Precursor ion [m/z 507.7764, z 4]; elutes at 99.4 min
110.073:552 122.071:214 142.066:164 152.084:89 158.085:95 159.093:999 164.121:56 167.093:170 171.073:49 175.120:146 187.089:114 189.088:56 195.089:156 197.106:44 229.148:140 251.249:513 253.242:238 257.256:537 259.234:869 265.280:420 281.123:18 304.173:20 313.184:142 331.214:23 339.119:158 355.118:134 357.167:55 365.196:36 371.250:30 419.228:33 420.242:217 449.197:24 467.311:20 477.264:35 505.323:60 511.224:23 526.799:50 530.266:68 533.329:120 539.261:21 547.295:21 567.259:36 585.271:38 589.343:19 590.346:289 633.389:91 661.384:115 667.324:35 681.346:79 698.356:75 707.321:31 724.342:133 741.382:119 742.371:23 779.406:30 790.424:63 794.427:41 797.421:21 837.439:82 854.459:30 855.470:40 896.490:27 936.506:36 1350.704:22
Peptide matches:
1. (tmtpro)-DLGAEWVVLGHSERR - 0.99
Mods: a TMTpro tag on the N-terminus | Precursor mass error: -5.3 ppm | Intensity explained: 40% | Bond coverage: 12 of 14 | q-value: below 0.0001 | Observed mass: 2027.076 Da
Fragment annotation:
ion	m/z
y1	175.120
y2	331.214
y4	547.295
y6	741.382
y7	854.459
y8 2+	477.264
y9 2+	526.799
b1	420.242
b2	533.329
b3	590.346
b4	661.384
b5	790.424
y4-NH3	530.266
y5-NH3	667.324
y6-NH3	724.342
y7-NH3	837.439
y7-NH3 2+	419.228
y8-NH3	936.506
y11-NH3	1350.704
a2	505.323
a4	633.389
H immonium	110.073
W immonium	159.093

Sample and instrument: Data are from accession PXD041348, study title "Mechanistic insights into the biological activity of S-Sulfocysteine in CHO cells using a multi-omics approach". The specimen is from Cricetulus griseus. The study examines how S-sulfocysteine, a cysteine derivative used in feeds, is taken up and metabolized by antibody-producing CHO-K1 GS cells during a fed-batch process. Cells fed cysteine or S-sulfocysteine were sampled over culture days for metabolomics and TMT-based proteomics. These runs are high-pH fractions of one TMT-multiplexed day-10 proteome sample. Sample conditions: run type: fraction series; strain: CHO-K1 GS; material: cells; extract: tryptic peptides, high pH reversed-phase fraction; fraction: fraction 3. Protease used: trypsin. Mass spectrometer used: timsTOF Pro.